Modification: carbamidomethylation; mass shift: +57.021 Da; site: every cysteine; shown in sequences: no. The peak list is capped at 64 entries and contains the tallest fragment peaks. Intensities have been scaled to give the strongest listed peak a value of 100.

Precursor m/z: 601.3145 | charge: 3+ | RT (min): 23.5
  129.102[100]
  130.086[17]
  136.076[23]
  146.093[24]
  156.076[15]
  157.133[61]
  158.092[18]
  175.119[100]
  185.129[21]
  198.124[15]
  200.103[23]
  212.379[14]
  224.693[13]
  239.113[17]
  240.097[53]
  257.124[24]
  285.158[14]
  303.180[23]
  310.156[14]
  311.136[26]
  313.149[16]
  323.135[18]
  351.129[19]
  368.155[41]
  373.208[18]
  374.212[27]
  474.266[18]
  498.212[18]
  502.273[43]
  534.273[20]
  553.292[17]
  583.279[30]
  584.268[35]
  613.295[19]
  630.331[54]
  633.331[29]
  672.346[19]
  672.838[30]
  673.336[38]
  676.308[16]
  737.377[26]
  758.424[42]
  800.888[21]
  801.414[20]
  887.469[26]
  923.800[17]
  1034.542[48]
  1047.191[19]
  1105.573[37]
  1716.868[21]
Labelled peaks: 175.119: y(1); 157.133: a(2); 630.331: y(5); 1034.542: y(8); 502.273: y(4); 758.424: y(6); 673.336: y(11)-17(2+) 13C; 1105.573: y(9); 672.838: y(11)-17(2+); 374.212: y(3); 887.469: y(7); 257.124: int. QQ; 200.103: int. AQ; 303.180: y(2); 185.129: b(2); 800.888: y(13)-17(2+); 672.346: y(11)-18(2+); 158.092: y(1)-17; 553.292: y(9)(2+)
Sequences that fit: {"LAQQQQAFEKQQAQR": "very high, 99%"}
Mods: none | Monoisotopic mass: 1800.9231 Da | Matched intensity: 48% | Bonds covered: 10 of 14 | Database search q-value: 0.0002 | Neutral mass: 1800.922 Da

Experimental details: Enzyme: trypsin. MS instrument: Q Exactive | fragmentation: HCD.